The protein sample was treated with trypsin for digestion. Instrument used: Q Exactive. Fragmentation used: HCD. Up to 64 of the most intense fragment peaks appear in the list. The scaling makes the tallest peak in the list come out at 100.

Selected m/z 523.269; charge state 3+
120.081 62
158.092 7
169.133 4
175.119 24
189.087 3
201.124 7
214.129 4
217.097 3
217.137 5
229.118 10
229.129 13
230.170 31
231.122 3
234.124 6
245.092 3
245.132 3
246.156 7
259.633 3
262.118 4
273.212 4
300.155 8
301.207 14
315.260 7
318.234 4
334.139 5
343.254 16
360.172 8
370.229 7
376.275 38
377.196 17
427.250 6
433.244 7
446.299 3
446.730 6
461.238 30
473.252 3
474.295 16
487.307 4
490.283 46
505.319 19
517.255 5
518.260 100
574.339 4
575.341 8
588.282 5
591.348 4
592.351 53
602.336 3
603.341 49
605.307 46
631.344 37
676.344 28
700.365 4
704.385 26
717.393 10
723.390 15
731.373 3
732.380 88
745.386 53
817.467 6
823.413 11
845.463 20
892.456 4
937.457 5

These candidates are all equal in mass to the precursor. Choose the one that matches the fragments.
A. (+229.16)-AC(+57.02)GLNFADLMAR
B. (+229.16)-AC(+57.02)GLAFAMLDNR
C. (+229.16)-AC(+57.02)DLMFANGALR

Candidate A. Per candidate, the matched b and y ions number 14 for A, 7 for B and 3 for C.

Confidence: confident
Peak labels:
ion	m/z
Imm-F	120.081
y1-NH3	158.092
y1	175.119
int DL-CO	201.124
int LM-CO	217.137
int DL	229.118
y2-NH3	229.129
tag ion	230.170
int NF-CO	234.124
int LM	245.132
y2	246.156
int NF	262.118
a1	273.212
int ADL	300.155
b1	301.207
int FAD	334.139
y3-NH3	360.172
y3	377.196
a2	433.244
b2	461.238
y4-NH3	473.252
y4	490.283
b3	518.260
y5-NH3	588.282
y5	605.307
b4	631.344
y6	676.344
a5	717.393
b5	745.386
y7	823.413
b6	892.456
y8	937.457